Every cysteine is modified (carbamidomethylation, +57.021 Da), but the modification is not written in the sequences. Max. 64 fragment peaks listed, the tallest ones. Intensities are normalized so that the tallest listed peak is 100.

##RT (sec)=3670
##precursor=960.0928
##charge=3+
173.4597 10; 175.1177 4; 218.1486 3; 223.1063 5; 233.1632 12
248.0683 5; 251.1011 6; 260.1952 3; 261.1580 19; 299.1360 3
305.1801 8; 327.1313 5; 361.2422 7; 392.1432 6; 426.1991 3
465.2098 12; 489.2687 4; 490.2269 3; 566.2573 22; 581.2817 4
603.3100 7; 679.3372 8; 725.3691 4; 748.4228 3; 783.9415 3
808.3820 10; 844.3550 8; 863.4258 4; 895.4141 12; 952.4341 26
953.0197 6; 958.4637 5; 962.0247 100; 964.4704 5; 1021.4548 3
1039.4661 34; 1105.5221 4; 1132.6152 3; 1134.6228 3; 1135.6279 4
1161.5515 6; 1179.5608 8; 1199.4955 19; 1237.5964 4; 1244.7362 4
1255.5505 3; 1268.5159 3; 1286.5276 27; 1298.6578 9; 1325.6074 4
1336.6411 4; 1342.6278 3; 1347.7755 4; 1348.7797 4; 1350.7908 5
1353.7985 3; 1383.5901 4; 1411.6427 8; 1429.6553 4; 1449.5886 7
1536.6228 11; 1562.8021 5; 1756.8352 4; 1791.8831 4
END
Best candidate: FLIDNPYTNTYSYSCSGSEITCSAK
Probability correct: 99%
Modified residues: only the fixed ones; Calculated mass: 2877.2473 Da; Mass error: +3.2 ppm; Explained intensity: 55%; Bonds covered: 19 of 24; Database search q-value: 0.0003; Neutral mass: 2877.257 Da
Peak assignments:
mz,ion
1039.4661,y_10
1286.5276,y_12
952.4341,y_9
566.2573,y_5
1199.4955,y_11
261.1580,b_2
465.2098,y_4
233.1632,a_2
895.4141,y_8
1536.6228,y_14
808.3820,y_7
305.1801,y_3
1179.5608,b_10
679.3372,y_6
1411.6427,b_12-H2O
1449.5886,y_13
603.3100,b_5
251.1011,internal YS
1161.5515,b_10-H2O
223.1063,internal YS-CO
964.4704,b_8
248.0683,internal SC
1325.6074,b_11-NH3
489.2687,b_4
1429.6553,b_12
863.4258,b_7
1021.4548,y_10-H2O
1342.6278,b_11
218.1486,y_2
1268.5159,y_12-H2O

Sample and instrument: The peptides result from digestion with trypsin. Instrument: Orbitrap Fusion; fragmentation: HCD.